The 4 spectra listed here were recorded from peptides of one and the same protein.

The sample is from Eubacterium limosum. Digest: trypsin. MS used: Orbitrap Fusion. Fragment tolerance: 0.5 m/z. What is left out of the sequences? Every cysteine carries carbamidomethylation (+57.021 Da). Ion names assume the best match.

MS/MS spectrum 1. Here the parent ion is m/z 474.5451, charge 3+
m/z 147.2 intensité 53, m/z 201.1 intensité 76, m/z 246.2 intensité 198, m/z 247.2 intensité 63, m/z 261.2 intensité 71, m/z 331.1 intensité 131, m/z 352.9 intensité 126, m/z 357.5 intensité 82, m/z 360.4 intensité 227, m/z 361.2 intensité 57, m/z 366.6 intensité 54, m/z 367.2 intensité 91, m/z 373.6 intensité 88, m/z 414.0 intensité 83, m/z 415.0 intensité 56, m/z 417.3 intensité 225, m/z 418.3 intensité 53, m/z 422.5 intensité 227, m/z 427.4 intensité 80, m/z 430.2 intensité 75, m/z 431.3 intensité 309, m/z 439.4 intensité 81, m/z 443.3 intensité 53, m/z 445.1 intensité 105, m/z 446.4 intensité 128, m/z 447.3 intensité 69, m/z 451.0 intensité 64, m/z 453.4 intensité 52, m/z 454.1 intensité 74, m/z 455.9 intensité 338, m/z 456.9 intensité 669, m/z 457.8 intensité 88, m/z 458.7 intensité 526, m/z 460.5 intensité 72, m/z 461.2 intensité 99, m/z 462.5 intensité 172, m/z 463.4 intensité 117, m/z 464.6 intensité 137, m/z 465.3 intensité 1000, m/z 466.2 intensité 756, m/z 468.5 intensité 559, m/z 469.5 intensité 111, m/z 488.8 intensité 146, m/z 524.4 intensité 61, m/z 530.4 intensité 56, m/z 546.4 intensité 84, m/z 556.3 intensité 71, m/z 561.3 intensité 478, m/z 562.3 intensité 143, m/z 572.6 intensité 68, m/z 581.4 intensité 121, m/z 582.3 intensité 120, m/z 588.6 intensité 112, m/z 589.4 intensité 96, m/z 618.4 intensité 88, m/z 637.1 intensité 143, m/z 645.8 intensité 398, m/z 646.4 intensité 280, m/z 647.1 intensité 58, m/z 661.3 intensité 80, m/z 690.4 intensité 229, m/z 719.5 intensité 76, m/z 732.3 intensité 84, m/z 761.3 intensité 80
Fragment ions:
y1: 147.2
y2: 246.2
y4: 446.4
y5: 561.3
y6: 690.4
y7: 761.3
y10 2+: 581.4
y11 2+: 645.8
b2: 261.2
b3: 417.3
b4: 546.4
b5: 661.3
b5 2+: 331.1
b6: 732.3
b8 2+: 488.8
b9 2+: 524.4
b7 2+ or y11 3+: 431.3
b3 M+1: 418.3
y5 M+1: 562.3
Candidate: MEREDAEDAEVK
Confidence: confident, 99%

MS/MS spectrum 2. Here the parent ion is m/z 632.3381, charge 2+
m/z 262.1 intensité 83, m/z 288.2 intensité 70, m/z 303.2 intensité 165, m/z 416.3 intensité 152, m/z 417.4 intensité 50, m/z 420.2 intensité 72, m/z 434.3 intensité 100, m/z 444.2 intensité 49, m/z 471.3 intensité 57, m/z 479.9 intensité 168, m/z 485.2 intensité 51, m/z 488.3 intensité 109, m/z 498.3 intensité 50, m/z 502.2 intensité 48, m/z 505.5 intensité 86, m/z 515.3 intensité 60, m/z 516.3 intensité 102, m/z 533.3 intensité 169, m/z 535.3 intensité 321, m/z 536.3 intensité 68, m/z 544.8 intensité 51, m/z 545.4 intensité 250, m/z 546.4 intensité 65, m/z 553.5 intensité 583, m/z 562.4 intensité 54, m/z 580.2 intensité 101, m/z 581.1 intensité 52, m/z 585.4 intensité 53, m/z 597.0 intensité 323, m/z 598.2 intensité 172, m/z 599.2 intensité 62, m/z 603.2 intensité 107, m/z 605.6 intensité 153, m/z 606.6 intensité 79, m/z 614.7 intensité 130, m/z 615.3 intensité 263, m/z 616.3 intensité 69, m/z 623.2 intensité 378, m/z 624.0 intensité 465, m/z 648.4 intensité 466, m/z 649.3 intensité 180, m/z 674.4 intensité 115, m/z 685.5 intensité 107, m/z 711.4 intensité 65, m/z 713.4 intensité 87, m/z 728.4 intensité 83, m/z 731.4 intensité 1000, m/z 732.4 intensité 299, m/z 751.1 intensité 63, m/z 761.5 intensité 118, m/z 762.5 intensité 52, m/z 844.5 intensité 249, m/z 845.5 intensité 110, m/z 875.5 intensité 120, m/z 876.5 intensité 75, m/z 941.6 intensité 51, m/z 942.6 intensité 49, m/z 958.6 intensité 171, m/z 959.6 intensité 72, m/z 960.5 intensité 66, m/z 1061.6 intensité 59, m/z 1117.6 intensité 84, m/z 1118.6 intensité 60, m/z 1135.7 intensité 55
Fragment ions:
y2: 303.2
y3: 416.3
y4: 545.4
y5: 674.4
y6: 731.4
y7: 844.5
y8: 958.6
y8 2+: 479.9
y9 2+: 553.5
y10 2+: 597.0
b4: 420.2
b5: 533.3
b10: 1117.6
y6-H2O: 713.4
y8-NH3: 941.6
b3-H2O: 288.2
b5-H2O: 515.3
b5-NH3: 516.3
a6: 562.4
parent-H2O 2+: 623.2
y3 M+1: 417.4
y4 M+1: 546.4
y6 M+1: 732.4
y7 M+1: 845.5
y8 M+1: 959.6
b10 M+1: 1118.6
Candidate: ASFNLGEELRK
Confidence: confident, 99%

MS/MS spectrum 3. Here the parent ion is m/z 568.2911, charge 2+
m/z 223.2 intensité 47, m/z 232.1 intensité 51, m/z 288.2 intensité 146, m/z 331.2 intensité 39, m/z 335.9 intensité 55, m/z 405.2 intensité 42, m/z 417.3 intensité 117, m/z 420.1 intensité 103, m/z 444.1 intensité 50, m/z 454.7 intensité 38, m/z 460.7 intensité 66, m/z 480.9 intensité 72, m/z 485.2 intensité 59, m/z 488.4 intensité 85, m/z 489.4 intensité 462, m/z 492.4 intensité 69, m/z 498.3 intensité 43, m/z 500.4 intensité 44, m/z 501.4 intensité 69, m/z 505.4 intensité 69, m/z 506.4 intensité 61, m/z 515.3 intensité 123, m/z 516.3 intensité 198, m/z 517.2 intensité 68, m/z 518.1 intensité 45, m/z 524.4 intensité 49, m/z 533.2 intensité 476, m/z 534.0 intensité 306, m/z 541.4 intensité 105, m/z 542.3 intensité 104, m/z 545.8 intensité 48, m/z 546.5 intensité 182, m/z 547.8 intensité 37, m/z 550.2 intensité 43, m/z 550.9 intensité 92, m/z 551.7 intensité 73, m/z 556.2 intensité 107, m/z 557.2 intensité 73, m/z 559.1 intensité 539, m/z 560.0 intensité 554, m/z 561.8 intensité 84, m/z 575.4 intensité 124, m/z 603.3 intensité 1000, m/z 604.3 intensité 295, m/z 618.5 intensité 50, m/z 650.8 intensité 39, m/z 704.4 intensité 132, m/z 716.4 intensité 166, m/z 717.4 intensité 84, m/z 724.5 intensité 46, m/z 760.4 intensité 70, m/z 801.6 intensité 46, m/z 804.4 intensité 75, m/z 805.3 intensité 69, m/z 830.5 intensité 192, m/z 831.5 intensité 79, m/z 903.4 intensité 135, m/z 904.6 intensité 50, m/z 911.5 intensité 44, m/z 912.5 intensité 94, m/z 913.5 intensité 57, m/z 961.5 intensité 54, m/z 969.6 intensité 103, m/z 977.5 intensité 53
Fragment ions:
y2: 288.2
y3: 417.3
y4: 546.5
y5: 603.3
y6: 716.4
y7: 830.5
y8: 977.5
y8 2+: 489.4
b4: 420.1
b9: 961.5
b5-H2O: 515.3
b5-NH3: 516.3
b5 or y9 2+: 533.2
parent-H2O 2+: 559.1
b5-NH3 M+1: 517.2
y5 M+1: 604.3
y6 M+1: 717.4
Candidate: ASFNLGEELR
Confidence: confident, 99%

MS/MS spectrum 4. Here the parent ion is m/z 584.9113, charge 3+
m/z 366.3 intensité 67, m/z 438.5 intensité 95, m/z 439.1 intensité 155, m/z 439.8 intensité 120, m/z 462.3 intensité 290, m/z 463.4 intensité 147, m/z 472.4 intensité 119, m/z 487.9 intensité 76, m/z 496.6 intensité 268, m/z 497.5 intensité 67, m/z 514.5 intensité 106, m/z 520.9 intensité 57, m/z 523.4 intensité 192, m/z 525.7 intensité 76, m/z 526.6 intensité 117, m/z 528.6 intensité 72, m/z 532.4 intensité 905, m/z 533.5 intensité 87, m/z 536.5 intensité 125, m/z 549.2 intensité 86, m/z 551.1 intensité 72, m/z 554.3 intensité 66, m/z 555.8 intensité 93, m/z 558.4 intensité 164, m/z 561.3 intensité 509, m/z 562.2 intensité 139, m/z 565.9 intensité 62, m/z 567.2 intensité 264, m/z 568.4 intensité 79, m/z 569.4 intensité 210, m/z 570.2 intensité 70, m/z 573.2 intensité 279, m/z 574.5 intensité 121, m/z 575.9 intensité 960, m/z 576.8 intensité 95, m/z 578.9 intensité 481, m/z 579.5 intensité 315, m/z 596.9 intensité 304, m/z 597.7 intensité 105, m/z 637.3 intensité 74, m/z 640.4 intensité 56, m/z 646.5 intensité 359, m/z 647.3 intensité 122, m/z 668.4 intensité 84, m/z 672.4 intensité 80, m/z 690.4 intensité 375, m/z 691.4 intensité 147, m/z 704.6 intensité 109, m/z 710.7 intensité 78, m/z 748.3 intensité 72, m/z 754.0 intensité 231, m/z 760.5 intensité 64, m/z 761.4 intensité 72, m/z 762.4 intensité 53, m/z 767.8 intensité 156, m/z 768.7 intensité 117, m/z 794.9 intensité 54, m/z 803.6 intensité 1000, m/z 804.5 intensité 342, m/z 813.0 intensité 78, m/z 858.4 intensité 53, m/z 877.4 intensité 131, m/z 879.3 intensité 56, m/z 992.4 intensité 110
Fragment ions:
y4: 462.3
y5: 561.3
y6: 690.4
y7: 761.4
b6: 748.3
b7: 877.4
b8: 992.4
b9 2+: 532.4
b11 2+: 646.5
b13 2+: 767.8
y6-H2O: 672.4
y8-H2O: 858.4
b9-H2O 2+: 523.4
b11-H2O 2+: 637.3
b7 2+ or y8 2+: 439.1
y14 2+ or b14 2+: 803.6
parent-H2O 3+: 578.9
y6 M+1: 691.4
Candidate: M[Oxidation]EREDAEDAEVKDAE
Confidence: confident, 99%

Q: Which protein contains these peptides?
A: Phasin family protein (B2M23_01605, A0AAC9QRB7).

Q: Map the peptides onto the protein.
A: ASFNLGEELR (2-11), ASFNLGEELRK (2-12), MEREDAEDAEVK (101-112), MEREDAEDAEVKDAE (101-115).

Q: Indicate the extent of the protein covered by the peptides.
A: They account for 26 of the protein's 115 residues (23%).